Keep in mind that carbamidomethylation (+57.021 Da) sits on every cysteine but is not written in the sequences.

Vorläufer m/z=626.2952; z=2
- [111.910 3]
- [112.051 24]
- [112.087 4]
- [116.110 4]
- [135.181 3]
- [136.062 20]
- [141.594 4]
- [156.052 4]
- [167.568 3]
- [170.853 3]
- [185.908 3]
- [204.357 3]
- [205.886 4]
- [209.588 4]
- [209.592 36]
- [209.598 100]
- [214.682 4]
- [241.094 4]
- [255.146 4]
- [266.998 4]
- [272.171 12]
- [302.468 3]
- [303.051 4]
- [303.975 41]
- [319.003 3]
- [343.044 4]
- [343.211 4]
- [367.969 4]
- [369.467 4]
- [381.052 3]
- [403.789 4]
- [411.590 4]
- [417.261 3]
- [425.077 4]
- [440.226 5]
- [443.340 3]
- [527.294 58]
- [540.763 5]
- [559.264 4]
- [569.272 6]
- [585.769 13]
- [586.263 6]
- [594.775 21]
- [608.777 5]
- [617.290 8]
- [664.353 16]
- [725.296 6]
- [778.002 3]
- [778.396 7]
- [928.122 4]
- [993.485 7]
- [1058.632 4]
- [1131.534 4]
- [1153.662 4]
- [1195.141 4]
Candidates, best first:
- GGGSGGTNHPSAPR (99%)
PTMs: none
Molecular formula: C49H78N20O19
Calculated mass: 1250.5752 Da
Error: +0.5 ppm
Bond coverage: 9 of 13
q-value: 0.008
Source protein: Protein PRRC2A (Prrc2a, Q7TSC1)
Species: Mus musculus
Order taken from the database: P10-S11, P13-R14
Identified fragments:
imm(R-17)	112.09
b4-18	241.09
y2-17	255.15
y2	272.17
y3	343.21
y8(2+)	440.23
y5	527.29
y11(2+)	540.76
y12(2+)	569.27
prec-18(2+)	617.29
y6	664.35
b9	725.30
y7	778.40
y10	993.49

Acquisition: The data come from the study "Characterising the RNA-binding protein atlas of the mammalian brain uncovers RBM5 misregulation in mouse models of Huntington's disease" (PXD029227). The sample comes from Mus musculus. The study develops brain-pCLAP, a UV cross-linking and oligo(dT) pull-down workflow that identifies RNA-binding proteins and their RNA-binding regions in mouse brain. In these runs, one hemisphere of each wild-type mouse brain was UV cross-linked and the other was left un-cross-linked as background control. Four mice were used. Sample conditions: material: brain hemisphere dissociated cells; genotype: wild type (R6/2 littermate); treatment: UV cross-linked (254 nm); extract: oligo(dT) pull-down of RNA-bound peptides; method: Q Exactive HF, C18 nanoLC, DDA. The protease used was trypsin. MS/MS fragmentation: HCD.